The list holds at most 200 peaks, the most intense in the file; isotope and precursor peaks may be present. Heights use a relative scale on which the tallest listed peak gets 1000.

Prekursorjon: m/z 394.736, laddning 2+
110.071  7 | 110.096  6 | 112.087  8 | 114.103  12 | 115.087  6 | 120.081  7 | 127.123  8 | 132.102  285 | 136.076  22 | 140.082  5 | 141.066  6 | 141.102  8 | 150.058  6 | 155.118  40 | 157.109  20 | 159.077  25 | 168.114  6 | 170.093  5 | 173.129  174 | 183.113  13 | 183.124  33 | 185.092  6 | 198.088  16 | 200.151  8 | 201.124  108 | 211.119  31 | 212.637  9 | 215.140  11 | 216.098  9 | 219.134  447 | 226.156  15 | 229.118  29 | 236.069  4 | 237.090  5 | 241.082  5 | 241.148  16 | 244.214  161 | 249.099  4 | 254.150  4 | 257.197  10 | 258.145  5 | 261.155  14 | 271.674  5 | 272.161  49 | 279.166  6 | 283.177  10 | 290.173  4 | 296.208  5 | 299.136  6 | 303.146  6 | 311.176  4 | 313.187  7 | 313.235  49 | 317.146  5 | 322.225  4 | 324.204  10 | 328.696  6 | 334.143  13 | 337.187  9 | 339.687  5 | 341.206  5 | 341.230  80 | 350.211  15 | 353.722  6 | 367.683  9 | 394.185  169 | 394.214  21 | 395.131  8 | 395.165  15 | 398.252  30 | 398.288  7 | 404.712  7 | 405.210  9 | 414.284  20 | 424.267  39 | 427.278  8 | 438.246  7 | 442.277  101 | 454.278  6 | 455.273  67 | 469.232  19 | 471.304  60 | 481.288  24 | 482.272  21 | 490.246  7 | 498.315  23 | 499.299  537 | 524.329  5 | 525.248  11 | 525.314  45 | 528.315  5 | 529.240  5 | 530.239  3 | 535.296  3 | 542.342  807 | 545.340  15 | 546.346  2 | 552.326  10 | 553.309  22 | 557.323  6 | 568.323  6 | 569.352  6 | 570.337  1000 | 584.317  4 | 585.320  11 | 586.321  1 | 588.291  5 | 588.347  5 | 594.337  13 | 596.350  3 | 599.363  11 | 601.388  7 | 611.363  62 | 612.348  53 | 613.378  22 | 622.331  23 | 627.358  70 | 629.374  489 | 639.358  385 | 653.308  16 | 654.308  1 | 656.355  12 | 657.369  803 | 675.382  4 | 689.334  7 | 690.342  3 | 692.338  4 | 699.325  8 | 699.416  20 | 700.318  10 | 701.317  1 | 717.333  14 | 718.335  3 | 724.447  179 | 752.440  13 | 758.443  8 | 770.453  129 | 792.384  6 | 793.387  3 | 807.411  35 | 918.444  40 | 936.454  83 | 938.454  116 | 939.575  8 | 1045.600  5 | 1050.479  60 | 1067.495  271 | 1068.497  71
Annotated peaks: 132.102 [y1+ +L], 219.134 [y2+ +S], 290.173 [y3+ +A], 341.230 [b3+ +RAI], 442.277 [b4+ +T], 499.299 [b5+ +G], 570.337 [b6+ +A], 657.369 [b7+ +S], 201.124 [y2-H2O+], 272.161 [y3-H2O+], 211.119 [b2-NH3+], 324.204 [b3-NH3+], 424.267 [b4-H2O+], 212.637 [b4-H2O++], 481.288 [b5-H2O+], 482.272 [b5-NH3+], 241.148 [b5-H2O++], 552.326 [b6-H2O+], 553.309 [b6-NH3+], 639.358 [b7-H2O+], 200.151 [a2+], 313.235 [a3+], 414.284 [a4+], 471.304 [a5+], 542.342 [a6+], 629.374 [a7+], 141.066 [TG-H2O internal], 159.077 [TG internal], 198.088 [GAS-H2O internal], 215.140 [IT internal], 216.098 [GAS internal], 317.146 [TGAS internal], 112.087 [imm. R-NH3]
Plausible peptides:
* RAITGASL (prob. 0.98)
Modifications: none | Molecular formula: C33H61N11O11 | Explained intensity: 67% | Bond coverage: 5 of 7 | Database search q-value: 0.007 | Protein: Large ribosomal subunit protein eL24 (RPL24, P83731) | Residues: 80-87 | Residues whose order the peaks leave open: R1-I3

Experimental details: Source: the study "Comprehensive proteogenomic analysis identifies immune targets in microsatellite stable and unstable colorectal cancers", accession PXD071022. The sample originates from Homo sapiens. Sample details: material: primary tumor tissue (large intestine); clinical group: colorectal adenocarcinoma; extract: HLA class I peptides (W6/32 immunoprecipitation). Was there a digestion step? No, the peptides were measured without protease treatment. Spectra were acquired on Orbitrap Ascend.